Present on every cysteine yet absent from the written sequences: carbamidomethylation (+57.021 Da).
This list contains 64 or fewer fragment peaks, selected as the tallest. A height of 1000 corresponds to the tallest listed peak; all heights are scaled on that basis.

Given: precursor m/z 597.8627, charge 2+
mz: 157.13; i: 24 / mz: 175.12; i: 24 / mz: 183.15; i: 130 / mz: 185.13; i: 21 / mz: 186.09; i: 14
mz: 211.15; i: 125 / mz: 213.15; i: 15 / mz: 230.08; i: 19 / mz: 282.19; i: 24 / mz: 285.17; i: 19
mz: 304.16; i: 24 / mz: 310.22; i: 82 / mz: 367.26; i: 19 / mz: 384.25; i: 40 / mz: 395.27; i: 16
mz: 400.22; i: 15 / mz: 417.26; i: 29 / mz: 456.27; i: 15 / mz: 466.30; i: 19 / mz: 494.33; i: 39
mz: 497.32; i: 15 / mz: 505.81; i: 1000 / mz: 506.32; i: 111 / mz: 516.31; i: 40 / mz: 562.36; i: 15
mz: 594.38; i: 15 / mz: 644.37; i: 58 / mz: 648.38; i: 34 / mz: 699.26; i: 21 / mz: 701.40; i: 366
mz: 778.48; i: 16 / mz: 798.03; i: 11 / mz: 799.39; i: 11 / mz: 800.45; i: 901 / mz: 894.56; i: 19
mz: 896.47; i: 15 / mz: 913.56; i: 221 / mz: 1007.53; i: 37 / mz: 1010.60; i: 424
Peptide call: AIPIVGQVLER
Confidence: 99%
Alternatives: n/a
Modifications: none
Elemental formula: C54H95N15O15
Calculated monoisotopic mass: 1193.7132 Da
Precursor mass error: -2.0 ppm
Cleavages seen: 10 of 10
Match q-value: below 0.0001
Neutral mass: 1193.711 Da
Peak identities: y1 = 175.12 | GQ internal = 186.09 | y2 = 304.16 | b4 = 395.27 | y3-NH3 = 400.22 | b5 = 494.33 | y4 = 516.31 | y10 2+ = 562.36 | y5 = 644.37 | y6 = 701.40 | b8 = 778.48 | y7 = 800.45 | y8 = 913.56 | y9 = 1010.60

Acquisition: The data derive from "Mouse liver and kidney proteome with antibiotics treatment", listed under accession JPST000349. Taxon: Mus musculus. Enzyme used for proteolysis: trypsin. Measurements were performed with TripleTOF 5600 as the instrument.